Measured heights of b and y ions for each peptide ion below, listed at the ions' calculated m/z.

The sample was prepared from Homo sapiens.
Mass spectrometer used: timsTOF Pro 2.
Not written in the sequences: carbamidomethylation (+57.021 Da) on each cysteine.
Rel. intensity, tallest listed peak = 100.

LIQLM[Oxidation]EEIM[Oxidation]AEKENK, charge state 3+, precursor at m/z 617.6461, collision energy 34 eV
261.156 | 63 y2
355.234 | 16 b3
390.198 | 38 y3
433.208 | 60 y7++
489.750 | 71 y8++
518.293 | 43 y4
618.792 | 32 y10++
647.336 | 42 y5
692.310 | 53 y11++
718.373 | 40 y6
731.370 | 17 b12++
748.852 | 53 y12++
812.881 | 100 y13++
865.408 | 47 y7
869.424 | 58 y14++
873.439 | 25 b7
978.492 | 31 y8
1236.578 | 27 y10

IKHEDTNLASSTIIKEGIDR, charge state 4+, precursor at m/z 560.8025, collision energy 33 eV
359.198 | 98 y6++
379.245 | 28 b3
460.251 | 41 y4
472.282 | 66 y8++
522.806 | 28 y9++
555.283 | 76 b10++
566.322 | 59 y10++
589.294 | 49 y5
609.838 | 79 y11++
645.357 | 96 y12++
701.899 | 63 y13++
717.389 | 100 y6
724.362 | 66 b6
758.920 | 34 y14++
809.444 | 33 y15++
826.454 | 41 b15++
830.473 | 30 y7
838.405 | 64 b7
943.557 | 66 y8
951.489 | 46 b8
1044.605 | 40 y9
1297.638 | 28 b12

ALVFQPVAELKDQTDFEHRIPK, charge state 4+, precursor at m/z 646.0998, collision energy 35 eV
357.250 | 8 y3
431.265 | 60 b4
463.764 | 100 y7++
650.410 | 51 y5
693.344 | 55 y11++
779.452 | 41 y6
913.973 | 58 y15++
926.521 | 42 y7
963.508 | 49 y16++
1012.034 | 81 y17++
1270.654 | 26 y10